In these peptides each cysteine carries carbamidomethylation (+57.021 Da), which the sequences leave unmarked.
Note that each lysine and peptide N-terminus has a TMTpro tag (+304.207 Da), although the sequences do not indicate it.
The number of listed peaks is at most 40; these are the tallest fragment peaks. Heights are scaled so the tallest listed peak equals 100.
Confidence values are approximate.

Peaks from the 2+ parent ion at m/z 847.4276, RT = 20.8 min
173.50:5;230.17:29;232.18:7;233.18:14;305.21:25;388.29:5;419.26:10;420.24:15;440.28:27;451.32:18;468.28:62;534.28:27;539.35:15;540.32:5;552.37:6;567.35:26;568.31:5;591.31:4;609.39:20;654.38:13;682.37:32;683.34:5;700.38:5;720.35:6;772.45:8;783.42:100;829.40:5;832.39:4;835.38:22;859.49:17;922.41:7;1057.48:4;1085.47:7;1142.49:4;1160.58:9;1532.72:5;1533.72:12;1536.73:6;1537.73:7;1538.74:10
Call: NDGEDSYGTK
Reliability: 0.99
Mods: only the fixed ones
Formula: C59[13C]14H114N14[15N]4O27
Fragment ions: 305.21 -> whole tag | 419.26 -> b1 | 451.32 -> y1 | 534.28 -> b2 | 552.37 -> y2 | 591.31 -> b3 | 609.39 -> y3 | 720.35 -> b4 | 772.45 -> y4 | 835.38 -> b5 | 859.49 -> y5 | 922.41 -> b6 | 1057.48 -> a7 | 1085.47 -> b7 | 1142.49 -> b8 | 1160.58 -> y8

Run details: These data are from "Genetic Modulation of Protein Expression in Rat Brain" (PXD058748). The material is from Rattus norvegicus. Sample details: material: whole brain. Peptides were produced with trypsin as the protease. Run on Orbitrap Fusion, fragmented with HCD.